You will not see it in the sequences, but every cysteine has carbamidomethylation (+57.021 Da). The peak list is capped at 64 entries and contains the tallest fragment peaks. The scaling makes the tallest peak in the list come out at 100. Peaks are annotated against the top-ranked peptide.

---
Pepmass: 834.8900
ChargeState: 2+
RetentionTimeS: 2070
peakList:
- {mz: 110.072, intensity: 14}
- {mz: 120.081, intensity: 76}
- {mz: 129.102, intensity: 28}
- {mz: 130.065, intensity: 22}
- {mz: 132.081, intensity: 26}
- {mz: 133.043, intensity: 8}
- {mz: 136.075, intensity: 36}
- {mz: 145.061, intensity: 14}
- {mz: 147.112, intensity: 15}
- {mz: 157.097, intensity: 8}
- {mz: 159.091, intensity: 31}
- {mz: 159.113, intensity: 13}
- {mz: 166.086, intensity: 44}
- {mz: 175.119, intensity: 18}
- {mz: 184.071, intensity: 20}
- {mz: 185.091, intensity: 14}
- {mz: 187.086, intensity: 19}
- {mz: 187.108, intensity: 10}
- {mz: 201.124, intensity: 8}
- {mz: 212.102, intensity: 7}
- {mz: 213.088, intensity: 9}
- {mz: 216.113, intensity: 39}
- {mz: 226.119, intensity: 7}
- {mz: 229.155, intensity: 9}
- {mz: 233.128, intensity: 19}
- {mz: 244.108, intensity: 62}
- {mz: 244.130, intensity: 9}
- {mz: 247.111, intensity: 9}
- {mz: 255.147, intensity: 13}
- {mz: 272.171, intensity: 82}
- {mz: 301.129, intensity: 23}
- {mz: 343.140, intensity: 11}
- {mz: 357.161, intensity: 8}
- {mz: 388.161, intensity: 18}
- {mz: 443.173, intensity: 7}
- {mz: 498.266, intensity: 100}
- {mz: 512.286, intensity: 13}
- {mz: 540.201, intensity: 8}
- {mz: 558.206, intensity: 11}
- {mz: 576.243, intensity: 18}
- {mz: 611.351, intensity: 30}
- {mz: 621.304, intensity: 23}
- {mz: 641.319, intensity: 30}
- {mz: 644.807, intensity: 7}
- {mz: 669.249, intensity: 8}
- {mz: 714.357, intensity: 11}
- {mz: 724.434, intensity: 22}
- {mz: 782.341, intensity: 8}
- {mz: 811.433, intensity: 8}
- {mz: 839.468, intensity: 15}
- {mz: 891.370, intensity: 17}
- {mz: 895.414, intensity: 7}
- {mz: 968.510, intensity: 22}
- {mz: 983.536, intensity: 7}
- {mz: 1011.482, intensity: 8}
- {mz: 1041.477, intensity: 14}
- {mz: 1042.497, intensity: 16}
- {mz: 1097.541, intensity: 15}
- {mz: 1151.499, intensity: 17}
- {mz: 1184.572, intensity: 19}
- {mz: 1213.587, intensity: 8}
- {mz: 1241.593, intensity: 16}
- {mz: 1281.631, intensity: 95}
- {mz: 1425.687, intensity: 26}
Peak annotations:
m/z 498.27: y4
m/z 1281.63: y11
m/z 272.17: y2
m/z 244.11: b2
m/z 216.11: a2
m/z 159.09: imm. W
m/z 641.32: y11++
m/z 611.35: y5
m/z 1425.69: y13
m/z 301.13: b3
m/z 968.51: y8
m/z 724.43: y6
m/z 1184.57: y10
m/z 175.12: y1
m/z 388.16: b4
m/z 1097.54: y9
m/z 839.47: y7
m/z 185.09: int SP
m/z 145.06: int GS
m/z 255.15: y2-NH3
m/z 558.21: int PSEED
m/z 157.10: int SP-CO
First choice: GWGSPSEEDLLPEPR, probability 90%
Modifications: none; Elemental formula: C73H109N19O26; Precursor mass error: -8.2 ppm; Intensity explained: 52%; Backbone bonds with an ion: 12 of 14; Taxon: Homo sapiens

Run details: Taxon: Homo sapiens. Fragmentation | HCD.